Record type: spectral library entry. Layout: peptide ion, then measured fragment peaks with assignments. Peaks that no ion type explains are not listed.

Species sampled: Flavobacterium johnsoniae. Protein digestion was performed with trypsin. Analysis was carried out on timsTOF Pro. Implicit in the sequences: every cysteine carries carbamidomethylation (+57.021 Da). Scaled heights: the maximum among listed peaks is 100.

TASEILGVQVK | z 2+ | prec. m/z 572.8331
(972.58, 47) = y9
(899.47, 21) = b9
(643.41, 52) = y6
(563.83, 28) = parent-H2O++
(530.33, 100) = y5
(389.16, 25) = b4
(384.22, 12) = internal-GVQV
(374.23, 19) = y3
(330.17, 26) = internal-SEI
(246.18, 24) = y2
Certainty: 99%

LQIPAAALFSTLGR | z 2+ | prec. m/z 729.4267
(1216.71, 18) = y12
(1103.62, 100) = y11
(1006.56, 7) = y10
(988.57, 1) = y10-H2O
(935.53, 8) = y9
(925.53, 2) = b9
(864.49, 9) = y8
(847.47, 1) = y8-NH3
(793.45, 3) = y7
(680.37, 22) = y6
(608.85, 4) = y12++
(594.36, 5) = b6
(452.29, 2) = b4
(355.23, 11) = b3
(353.22, 3) = internal-IPAA
(327.24, 1) = a3
(282.18, 4) = internal-IPA
(242.15, 22) = b2
(225.12, 4) = b2-NH3
(214.15, 2) = a2
Certainty: 99%

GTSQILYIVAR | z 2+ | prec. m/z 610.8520
(1062.62, 13) = y9
(847.55, 48) = y7
(734.45, 27) = y6
(621.37, 100) = y5
(582.33, 7) = y10++
(458.31, 17) = y4
(430.23, 7) = internal-TSQI
(390.24, 3) = internal-ILY
(374.17, 20) = b4
(356.15, 23) = b4-H2O
(345.23, 33) = y3
Certainty: 99%